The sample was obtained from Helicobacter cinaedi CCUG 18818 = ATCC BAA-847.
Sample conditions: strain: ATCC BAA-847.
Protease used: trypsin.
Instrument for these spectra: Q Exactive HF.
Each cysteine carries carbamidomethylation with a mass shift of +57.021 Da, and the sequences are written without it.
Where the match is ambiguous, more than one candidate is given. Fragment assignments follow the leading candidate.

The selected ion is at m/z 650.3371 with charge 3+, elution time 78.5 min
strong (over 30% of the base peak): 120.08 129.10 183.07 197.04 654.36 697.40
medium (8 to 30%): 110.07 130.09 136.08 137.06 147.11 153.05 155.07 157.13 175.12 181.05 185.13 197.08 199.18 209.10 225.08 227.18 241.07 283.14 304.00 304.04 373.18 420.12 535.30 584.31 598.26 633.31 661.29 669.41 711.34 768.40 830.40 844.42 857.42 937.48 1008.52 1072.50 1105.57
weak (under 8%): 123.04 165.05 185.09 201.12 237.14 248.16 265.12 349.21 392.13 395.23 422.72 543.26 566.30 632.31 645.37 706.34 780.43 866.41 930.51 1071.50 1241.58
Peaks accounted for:
y1 +K: 147.11
y2 +T: 248.16
y3 +F: 395.23
y5 +HL: 645.37
y7 +YE: 937.48
y8 +A: 1008.52
y9 +P: 1105.57
b6: 584.31
b7 +I: 697.40
b7^2: 349.21
b8 +M[Oxidation]: 844.42
b8^2: 422.72
y1-H2O: 129.10
y1-NH3: 130.09
b6-H2O: 566.30
b8-CH4SO: 780.43
a7: 669.41
internal-YEHL: 543.26
internal-PAYEHL: 711.34
imm(H): 110.07
imm(F): 120.08
imm(Y): 136.08
Rank 1: SRVPGSIM[Oxidation]PAYEHLFTK (99%)
Mods: oxidation on M8 | Elemental formula: C88H137N23O25S | Monoisotopic mass: 1947.9877 Da | Stretches of unproven order: S1-S6, Y11-E12, H13-L14